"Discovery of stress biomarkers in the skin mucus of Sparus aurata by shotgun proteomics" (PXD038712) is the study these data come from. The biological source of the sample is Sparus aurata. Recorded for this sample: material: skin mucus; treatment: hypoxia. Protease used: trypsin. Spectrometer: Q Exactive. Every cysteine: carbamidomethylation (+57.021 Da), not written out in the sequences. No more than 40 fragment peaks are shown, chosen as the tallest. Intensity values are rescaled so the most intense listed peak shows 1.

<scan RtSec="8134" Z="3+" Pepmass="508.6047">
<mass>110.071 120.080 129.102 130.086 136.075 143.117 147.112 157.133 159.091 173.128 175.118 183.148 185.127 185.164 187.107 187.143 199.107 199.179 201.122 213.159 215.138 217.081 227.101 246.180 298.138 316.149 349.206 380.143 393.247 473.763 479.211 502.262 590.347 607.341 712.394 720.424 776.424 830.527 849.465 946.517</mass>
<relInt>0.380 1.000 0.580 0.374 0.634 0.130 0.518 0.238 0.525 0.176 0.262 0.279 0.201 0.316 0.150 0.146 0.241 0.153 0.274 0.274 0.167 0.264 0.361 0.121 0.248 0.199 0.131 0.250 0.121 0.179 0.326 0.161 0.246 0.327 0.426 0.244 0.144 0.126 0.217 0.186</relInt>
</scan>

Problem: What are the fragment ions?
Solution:
147.112 y1 +K
246.180 y2 +V
393.247 y3 +F
607.341 y5 +VD
720.424 y6 +I
849.465 y7 +E
946.517 y8 +P
473.763 y8++
187.107 b2 +VS
316.149 b3 +E
479.211 b4 +Y
129.102 y1-H2O
130.086 y1-NH3
298.138 b3-H2O
185.164 internal IV-CO
199.107 internal PE-CO
213.159 internal IV
217.081 internal SE
227.101 internal PE
380.143 internal SEY
120.080 immonium F
136.075 immonium Y

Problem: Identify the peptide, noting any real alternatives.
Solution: VSEYVPEIVDFVK, 0.99

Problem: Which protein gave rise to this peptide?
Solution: Cysteine--tRNA ligase, cytoplasmic (CARS1, A0A671X7Q2), residues 328 to 340.

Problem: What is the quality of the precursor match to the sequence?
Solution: From the calculated m/z, 508.6046, an error of +0.2 ppm follows.